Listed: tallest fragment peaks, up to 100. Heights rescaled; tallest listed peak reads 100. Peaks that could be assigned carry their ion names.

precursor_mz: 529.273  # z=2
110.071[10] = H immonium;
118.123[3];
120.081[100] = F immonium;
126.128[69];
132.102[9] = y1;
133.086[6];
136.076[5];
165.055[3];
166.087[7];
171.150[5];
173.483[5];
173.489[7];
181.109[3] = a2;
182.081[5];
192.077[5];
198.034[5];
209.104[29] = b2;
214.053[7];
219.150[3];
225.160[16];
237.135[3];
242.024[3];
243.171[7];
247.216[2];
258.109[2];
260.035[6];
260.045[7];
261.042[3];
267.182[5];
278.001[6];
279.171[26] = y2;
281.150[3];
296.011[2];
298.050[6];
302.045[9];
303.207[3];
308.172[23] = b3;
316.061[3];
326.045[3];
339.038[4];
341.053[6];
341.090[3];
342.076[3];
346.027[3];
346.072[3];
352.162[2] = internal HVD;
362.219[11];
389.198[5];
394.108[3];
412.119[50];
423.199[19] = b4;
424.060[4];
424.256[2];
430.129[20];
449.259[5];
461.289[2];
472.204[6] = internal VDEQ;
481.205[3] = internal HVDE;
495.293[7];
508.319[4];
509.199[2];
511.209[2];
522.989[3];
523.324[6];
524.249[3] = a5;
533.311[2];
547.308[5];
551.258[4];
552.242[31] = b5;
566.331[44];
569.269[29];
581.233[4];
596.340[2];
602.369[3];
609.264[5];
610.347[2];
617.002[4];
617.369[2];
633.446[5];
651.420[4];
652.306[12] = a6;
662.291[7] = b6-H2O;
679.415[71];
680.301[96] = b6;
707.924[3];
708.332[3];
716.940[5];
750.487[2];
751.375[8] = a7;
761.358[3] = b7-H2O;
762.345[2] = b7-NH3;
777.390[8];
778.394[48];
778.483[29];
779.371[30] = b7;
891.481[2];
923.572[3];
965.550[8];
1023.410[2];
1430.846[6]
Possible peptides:
  AHVDEQVFL	99%
Cleavages seen: 7 of 8 | From protein: E3 SUMO-protein ligase ZBED1 (ZBED1, O96006) | Position in protein: 639-647 | Measured neutral mass: 1056.531 Da | Stretches of unproven order: A1-H2

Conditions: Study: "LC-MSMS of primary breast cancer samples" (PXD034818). The sample comes from Homo sapiens. MHC I-associated peptides were eluted from fresh frozen tumours, labelled with TMTzero and desalted on C18. They were analysed by nanoLC (C18, 90 min gradient) on an Orbitrap Fusion with HCD MS/MS. Experimental condition: material: primary breast tumour tissue; clinical group: breast cancer; treatment: none (no chemotherapy before resection); extract: MHC class I-associated peptides. Digestion enzyme: none used. The mass spectrometer was Orbitrap Fusion.